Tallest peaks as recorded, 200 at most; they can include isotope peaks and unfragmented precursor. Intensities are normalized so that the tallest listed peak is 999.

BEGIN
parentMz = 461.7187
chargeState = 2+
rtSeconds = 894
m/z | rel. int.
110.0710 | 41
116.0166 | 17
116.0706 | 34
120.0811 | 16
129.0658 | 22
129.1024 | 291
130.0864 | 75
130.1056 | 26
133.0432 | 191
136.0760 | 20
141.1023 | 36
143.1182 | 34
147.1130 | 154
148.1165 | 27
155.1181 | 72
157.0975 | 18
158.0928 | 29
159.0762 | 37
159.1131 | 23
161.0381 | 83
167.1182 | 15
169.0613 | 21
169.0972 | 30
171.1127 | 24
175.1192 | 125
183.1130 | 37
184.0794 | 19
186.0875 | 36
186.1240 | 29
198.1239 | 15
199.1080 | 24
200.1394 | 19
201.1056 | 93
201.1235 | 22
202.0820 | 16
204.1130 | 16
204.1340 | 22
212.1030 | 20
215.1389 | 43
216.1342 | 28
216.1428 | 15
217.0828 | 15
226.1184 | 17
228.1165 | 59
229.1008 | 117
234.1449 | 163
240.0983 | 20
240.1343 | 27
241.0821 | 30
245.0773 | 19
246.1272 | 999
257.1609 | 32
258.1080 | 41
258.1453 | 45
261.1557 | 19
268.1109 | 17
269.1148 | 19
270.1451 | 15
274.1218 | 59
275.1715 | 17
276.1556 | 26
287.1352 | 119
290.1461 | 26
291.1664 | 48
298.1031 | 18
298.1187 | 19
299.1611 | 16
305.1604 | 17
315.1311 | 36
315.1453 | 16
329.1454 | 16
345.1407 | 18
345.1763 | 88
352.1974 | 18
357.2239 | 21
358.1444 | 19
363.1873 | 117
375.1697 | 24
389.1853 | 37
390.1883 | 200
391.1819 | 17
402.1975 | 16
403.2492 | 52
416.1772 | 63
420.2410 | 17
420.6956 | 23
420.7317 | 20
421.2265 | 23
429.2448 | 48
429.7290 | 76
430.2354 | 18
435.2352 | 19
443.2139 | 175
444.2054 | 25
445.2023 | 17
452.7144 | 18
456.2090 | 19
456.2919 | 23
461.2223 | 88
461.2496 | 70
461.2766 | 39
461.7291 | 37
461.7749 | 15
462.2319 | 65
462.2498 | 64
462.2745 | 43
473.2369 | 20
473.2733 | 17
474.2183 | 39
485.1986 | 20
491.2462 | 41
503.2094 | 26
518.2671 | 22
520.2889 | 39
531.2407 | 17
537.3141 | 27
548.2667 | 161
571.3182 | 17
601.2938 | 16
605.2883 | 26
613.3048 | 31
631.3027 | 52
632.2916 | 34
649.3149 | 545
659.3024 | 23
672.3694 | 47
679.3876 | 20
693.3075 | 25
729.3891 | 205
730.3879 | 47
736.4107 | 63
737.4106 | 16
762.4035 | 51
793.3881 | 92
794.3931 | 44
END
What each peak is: [(129.1024, "y1-H2O"), (130.0864, "y1-NH3"), (130.1056, "y1-H2O 13C"), (133.0432, "a1"), (147.1130, "y1"), (148.1165, "y1 13C"), (158.0928, "GQ-CO internal"), (159.0762, "TG internal"), (186.0875, "GQ internal"), (215.1389, "IT internal"), (216.1342, "y2-H2O"), (216.1428, "IT internal 13C"), (217.0828, "ES internal"), (234.1449, "y2"), (240.0983, "QE-H2O internal"), (246.1272, "y4(2+)"), (258.1080, "QE internal"), (274.1218, "b2"), (287.1352, "TGQ internal"), (315.1311, "GQE internal"), (345.1407, "QES internal"), (345.1763, "y3-H2O"), (363.1873, "y3"), (375.1697, "b3"), (416.1772, "TGQE internal"), (452.7144, "precursor-H2O(2+)"), (473.2369, "y4-H2O"), (474.2183, "y4-NH3"), (491.2462, "y4"), (531.2407, "y5-NH3"), (548.2667, "y5"), (631.3027, "y6-H2O"), (632.2916, "y6-NH3"), (649.3149, "y6"), (762.4035, "y7")]
Ranked matches:
1. C(+57.02)ITGQESK	almost certain, 99%
PTMs: carbamidomethylation on C1
Elemental formula: C36H63N11O15S
Calculated monoisotopic mass: 921.4226 Da
Precursor error: +0.3 ppm
Organism: Homo sapiens
Precursor neutral mass: 921.423 Da
Order not fixed by the main ion series: none

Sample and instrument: Sample organism: Homo sapiens. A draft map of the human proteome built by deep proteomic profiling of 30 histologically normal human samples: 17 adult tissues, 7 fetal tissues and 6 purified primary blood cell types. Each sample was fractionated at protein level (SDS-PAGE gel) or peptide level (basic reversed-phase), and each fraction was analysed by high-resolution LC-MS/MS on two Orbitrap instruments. For digestion, trypsin was used. Fragmentation = HCD.